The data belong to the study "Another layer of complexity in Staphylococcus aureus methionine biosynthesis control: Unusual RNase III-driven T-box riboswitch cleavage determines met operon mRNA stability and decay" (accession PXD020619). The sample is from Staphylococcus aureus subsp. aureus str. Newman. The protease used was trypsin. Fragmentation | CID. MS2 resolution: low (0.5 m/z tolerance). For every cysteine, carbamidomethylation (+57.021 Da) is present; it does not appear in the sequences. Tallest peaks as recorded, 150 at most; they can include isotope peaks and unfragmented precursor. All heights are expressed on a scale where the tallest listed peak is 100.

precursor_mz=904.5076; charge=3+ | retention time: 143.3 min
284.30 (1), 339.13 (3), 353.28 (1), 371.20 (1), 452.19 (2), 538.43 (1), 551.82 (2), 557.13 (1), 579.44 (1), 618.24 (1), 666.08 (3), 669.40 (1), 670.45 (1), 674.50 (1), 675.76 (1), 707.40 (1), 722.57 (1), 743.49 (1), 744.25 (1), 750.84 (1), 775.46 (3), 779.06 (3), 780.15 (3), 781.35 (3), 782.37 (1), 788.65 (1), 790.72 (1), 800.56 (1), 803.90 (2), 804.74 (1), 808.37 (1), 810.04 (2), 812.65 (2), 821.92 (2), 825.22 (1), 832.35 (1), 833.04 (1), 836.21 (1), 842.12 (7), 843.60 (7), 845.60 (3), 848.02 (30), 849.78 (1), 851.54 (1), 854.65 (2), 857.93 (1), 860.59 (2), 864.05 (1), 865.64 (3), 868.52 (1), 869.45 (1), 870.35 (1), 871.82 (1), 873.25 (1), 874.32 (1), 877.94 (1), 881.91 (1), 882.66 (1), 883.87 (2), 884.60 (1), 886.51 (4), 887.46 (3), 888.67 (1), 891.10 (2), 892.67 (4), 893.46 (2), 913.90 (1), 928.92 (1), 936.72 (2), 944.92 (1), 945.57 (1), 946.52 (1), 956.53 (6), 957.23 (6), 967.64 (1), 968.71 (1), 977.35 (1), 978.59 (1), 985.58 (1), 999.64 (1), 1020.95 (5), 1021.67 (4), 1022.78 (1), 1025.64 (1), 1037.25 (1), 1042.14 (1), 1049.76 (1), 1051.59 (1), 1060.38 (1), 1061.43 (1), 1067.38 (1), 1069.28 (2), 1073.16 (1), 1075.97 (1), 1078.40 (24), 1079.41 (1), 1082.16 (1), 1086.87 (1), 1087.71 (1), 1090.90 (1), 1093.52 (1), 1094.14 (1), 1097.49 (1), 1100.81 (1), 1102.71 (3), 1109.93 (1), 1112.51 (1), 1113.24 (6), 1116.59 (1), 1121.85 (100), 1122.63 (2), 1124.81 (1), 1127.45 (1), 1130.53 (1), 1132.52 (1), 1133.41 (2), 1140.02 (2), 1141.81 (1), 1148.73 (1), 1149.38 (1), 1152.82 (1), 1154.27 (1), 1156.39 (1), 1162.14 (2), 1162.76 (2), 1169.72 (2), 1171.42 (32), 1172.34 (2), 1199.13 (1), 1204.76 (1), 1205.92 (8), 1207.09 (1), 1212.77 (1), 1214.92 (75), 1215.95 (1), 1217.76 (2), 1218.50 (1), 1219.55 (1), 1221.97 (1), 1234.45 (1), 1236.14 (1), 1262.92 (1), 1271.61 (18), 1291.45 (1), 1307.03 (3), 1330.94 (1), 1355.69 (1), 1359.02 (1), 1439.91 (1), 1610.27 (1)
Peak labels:
| m/z | ion |
|---|---|
| 845.60 | y8 |
| 1102.71 | y11 |
| 1217.76 | y12 |
| 666.08 | y13^2+ |
| 779.06 | y15^2+ |
| 843.60 | y16^2+ |
| 956.53 | y18^2+ |
| 1020.95 | y19^2+ |
| 1078.40 | y20^2+ |
| 1121.85 | y21^2+ |
| 1171.42 | y22^2+ |
| 1214.92 | y23^2+ |
| 1271.61 | y24^2+ |
| 848.02 | y24^3+ |
| 1307.03 | y25^2+ |
| 1162.14 | y22-18^2+ |
| 452.19 | b5-18 |
Rank 1: VAISVSNEIIEILIDGTVTHAVNAPK(+8), 0.99
Molecular formula: C114[13C]6H203N29[15N]2O39; Precursor mass error: +0.5 ppm; Intensity explained: 62%; Bonds covered: 14 of 25; Protein: D-3-phosphoglycerate dehydrogenase (serA, A0A0H3KDB7); Position in protein: 293-318; Protein's organism: Staphylococcus aureus; Neutral mass: 2710.501 Da; Order not fixed by the main ion series: G16-V18, T19-K26